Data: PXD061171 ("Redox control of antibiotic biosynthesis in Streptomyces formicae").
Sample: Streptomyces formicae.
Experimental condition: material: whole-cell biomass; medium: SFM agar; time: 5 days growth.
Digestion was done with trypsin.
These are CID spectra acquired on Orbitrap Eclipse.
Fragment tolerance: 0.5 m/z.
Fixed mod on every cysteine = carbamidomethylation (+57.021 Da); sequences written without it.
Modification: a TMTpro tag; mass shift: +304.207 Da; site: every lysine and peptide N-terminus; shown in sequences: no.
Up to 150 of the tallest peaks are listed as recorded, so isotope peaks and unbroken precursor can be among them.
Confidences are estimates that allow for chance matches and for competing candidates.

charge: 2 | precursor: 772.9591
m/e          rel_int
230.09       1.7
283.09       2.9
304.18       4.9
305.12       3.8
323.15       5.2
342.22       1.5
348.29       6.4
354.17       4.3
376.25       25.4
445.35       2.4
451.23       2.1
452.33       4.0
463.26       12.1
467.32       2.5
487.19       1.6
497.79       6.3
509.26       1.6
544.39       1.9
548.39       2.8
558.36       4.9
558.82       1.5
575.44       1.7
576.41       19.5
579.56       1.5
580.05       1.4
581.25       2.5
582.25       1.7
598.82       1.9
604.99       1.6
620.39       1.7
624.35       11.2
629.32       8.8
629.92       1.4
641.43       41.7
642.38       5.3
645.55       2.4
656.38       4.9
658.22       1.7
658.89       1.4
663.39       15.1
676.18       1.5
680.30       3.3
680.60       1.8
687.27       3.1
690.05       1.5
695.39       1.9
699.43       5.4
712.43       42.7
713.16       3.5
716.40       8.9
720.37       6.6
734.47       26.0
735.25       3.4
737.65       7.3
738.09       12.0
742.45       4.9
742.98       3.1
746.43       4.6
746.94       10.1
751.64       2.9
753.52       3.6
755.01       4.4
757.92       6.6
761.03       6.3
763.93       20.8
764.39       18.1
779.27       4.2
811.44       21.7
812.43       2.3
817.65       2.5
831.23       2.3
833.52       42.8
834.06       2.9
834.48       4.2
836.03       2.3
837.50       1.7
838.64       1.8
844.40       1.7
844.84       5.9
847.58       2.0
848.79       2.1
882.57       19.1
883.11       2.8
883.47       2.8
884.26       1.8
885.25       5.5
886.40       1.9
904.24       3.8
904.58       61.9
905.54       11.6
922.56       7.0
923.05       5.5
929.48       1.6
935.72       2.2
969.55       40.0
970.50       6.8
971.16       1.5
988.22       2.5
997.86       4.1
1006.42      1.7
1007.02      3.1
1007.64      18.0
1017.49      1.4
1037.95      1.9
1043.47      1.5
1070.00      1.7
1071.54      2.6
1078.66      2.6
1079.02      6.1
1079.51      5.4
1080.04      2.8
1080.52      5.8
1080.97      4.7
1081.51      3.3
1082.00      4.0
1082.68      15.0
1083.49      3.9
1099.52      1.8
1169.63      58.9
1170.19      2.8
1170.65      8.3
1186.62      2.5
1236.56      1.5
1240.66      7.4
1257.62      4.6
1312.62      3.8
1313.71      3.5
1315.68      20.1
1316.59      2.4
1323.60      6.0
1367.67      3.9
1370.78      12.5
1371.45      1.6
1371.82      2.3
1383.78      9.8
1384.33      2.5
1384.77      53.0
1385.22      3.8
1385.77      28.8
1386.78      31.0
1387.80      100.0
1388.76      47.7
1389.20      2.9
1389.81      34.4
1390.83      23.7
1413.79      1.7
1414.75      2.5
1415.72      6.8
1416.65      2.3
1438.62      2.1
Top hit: ASLSAVAPGQALR, probability 0.99
Elemental formula: C61[13C]7H118N18[15N]2O20; Calculated monoisotopic mass: 1543.9007 Da; Bond coverage: 9 of 12; Neutral mass: 1543.904 Da
Fragment ions: 641.43 = y6 | 712.43 = y7 | 811.44 = y8 | 882.57 = y9 | 969.55 = y10 | 1082.68 = y11 | 1169.63 = y12 | 376.25 = b1 | 463.26 = b2 | 576.41 = b3 | 663.39 = b4 | 734.47 = b5 | 833.52 = b6 | 904.58 = b7 | 1186.62 = b10 | 1370.78 = b12 | 624.35 = y6-NH3 | 445.35 = b2-H2O | 558.36 = b3-H2O | 716.40 = b5-H2O | 1240.66 = b11-NH3 | 348.29 = a1 | 548.39 = a3 | 763.93 = parent-H2O^2 | 642.38 = y6+i | 812.43 = y8+i | 905.54 = b7+i | 970.50 = y10+i | 1083.49 = y11+i